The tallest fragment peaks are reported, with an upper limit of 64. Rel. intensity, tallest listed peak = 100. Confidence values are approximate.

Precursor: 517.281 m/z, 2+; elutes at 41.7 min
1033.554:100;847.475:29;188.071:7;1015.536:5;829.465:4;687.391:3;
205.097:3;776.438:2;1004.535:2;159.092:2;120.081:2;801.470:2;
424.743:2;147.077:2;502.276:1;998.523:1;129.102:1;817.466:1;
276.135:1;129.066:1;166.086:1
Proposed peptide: SSSRIRAAW
Probability: 90%
Runners-up: nothing close
Mods: none
Formula: C44H72N16O13
Calculated mass: 1032.5465 Da
Cleavages seen: 3 of 8
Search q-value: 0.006
Observed mass: 1032.547 Da
Residues the ladder does not order: S1-R6
Fragment ions: 147.077 = a2; 159.092 = immonium W; 205.097 = y1; 276.135 = y2; 687.391 = b6; 801.470 = a8; 829.465 = b8; 1033.554 = prec

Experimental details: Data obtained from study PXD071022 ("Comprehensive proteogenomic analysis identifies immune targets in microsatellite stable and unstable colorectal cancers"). The analysed material came from Homo sapiens. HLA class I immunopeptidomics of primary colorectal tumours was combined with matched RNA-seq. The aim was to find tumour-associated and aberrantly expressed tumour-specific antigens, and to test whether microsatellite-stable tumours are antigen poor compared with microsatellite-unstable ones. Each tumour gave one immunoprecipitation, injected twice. A protease was not used on the sample before the peptides were measured. Acquired on Orbitrap Ascend.